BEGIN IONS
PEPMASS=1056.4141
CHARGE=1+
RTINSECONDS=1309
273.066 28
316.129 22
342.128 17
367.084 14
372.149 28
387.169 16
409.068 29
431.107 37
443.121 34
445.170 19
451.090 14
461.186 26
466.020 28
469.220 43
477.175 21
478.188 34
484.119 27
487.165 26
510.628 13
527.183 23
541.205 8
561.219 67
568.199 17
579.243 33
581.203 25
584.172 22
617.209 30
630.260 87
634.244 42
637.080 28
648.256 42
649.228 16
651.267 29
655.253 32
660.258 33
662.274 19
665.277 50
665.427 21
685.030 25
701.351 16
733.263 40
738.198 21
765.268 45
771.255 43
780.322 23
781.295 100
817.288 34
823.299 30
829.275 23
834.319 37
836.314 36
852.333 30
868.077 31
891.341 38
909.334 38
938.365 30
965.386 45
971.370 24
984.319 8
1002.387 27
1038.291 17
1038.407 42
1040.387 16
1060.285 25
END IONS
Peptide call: FESNTSDAW
P(correct): 99%
PTMs: none; Elemental formula: C46H61N11O18; Theoretical neutral mass: 1055.4196 Da; Precursor error: -12.1 ppm; Protein's organism: Homo sapiens; Precursor neutral mass: 1055.407 Da; Residues whose order the peaks leave open: S3-N4, S6-D7
Peak assignments:
* 478.188 = b4
* 561.219 = b5-H2O
* 579.243 = b5
* 648.256 = b6-H2O
* 649.228 = b6-NH3
* 780.322 = y7
* 781.295 = b7
* 834.319 = b8-H2O
* 852.333 = b8
* 891.341 = y8-H2O
* 909.334 = y8
* 1038.407 = parent-H2O

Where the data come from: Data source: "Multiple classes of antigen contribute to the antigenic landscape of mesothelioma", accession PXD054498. The sample was obtained from Homo sapiens. Recorded for this sample: material: pleural effusion cells; clinical group: epithelioid malignant pleural mesothelioma; extract: HLA class I peptides (W6/32 immunoprecipitation). Prep note: protease digestion skipped. Instrument: Bruker Daltonics timsTOF series.